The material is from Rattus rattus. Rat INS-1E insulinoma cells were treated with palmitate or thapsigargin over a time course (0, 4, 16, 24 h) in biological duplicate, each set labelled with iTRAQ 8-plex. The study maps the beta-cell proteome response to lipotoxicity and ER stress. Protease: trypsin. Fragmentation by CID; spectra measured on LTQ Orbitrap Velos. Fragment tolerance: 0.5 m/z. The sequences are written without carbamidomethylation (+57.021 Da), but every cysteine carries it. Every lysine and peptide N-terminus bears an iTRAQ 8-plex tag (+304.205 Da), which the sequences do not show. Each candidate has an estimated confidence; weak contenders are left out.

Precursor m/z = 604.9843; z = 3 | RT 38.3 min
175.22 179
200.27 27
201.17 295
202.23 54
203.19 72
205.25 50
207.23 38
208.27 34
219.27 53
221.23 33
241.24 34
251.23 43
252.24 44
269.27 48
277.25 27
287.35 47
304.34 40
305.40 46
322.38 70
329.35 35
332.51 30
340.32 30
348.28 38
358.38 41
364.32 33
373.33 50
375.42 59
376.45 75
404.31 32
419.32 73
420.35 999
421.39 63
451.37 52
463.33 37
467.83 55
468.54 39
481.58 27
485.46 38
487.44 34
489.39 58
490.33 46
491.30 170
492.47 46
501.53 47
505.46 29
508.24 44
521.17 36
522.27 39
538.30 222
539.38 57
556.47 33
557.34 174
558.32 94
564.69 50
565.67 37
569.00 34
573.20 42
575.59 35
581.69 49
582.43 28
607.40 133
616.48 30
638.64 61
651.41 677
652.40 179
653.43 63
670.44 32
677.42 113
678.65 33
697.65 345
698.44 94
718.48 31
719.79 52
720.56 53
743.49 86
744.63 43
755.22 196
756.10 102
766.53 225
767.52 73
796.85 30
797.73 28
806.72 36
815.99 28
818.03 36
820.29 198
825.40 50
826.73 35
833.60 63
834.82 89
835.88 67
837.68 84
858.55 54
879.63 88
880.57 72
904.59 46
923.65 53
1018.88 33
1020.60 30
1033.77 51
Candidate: DADATRIDIYAER (0.99)
Modified residues: only the fixed ones
Formula: C70[13C]7H125N22[15N]O27
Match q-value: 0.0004
Annotation:
175.22,y_1+ +R
304.34,y_2+ +E
538.30,y_4+ +YA
651.41,y_5+ +I
766.53,y_6+ +D
879.63,y_7+ +I
697.65,y_12++
420.35,b_1+ +D
491.30,b_2+ +A
677.42,b_4+ +DA
820.29,b_12++
463.33,a_2+
421.39,b_1+ iso1
492.47,b_2+ iso1
539.38,y_4+ iso1
652.40,y_5+ iso1
767.52,y_6+ iso1